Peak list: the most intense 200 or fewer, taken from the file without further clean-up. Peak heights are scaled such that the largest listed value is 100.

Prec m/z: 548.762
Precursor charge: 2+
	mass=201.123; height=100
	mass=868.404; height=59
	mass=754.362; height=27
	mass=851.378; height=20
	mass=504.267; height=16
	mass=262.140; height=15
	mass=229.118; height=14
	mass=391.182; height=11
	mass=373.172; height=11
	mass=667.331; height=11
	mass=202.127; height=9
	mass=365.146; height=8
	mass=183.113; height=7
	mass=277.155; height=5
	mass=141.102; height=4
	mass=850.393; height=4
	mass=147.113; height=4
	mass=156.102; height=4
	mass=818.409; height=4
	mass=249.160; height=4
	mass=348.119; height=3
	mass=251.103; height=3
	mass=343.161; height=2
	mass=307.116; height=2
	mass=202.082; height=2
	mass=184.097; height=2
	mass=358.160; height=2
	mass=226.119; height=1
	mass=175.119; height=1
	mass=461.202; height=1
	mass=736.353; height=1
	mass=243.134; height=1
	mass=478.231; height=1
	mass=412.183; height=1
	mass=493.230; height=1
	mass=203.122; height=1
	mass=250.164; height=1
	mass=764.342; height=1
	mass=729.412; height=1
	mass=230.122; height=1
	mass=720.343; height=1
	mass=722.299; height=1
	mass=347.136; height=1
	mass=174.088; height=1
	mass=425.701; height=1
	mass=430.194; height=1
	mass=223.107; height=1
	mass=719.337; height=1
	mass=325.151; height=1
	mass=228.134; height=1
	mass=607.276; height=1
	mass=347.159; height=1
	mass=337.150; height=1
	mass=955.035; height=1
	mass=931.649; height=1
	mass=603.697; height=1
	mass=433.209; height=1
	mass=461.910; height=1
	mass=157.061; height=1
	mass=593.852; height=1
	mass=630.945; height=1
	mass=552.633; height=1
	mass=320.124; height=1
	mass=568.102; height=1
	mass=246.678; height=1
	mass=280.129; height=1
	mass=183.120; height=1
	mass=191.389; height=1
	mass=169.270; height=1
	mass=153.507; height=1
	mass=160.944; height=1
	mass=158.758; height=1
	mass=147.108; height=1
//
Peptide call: DLNSYLEDK
Match confidence: confident
Close rivals: -
Modifications: none
Monoisotopic mass: 1095.5084 Da
Intensity explained: 88%
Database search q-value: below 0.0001
Organism: Mus musculus
Fragment assignments: 147.113 y1 | 174.088 internal-NS-CO | 201.123 a2 | 202.082 internal-NS | 202.127 a2 13C | 223.107 internal-SY-CO | 228.134 internal-LN | 229.118 b2 | 230.122 b2 13C | 243.134 internal-LE | 249.160 internal-YL-CO | 250.164 internal-YL-CO 13C | 251.103 internal-SY | 262.140 y2 | 277.155 internal-YL | 325.151 b3-H2O | 343.161 b3 | 347.136 internal-NSY-H2O | 358.160 internal-LED | 365.146 internal-NSY | 373.172 y3-H2O | 391.182 y3 | 412.183 b4-H2O | 425.701 y7-H2O^2 | 430.194 b4 | 478.231 internal-LNSY | 493.230 internal-SYLE | 504.267 y4 | 667.331 y5 | 736.353 y6-H2O | 754.362 y6 | 850.393 y7-H2O | 851.378 y7-NH3 | 868.404 y7

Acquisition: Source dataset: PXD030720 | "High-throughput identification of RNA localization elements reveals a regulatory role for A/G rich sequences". This one is from Mus musculus. For digestion, trypsin was used. The peptides were measured on Q Exactive HF. The peak lists were processed by MaxQuant, which moves fragments of known charge to their 1+ m/z.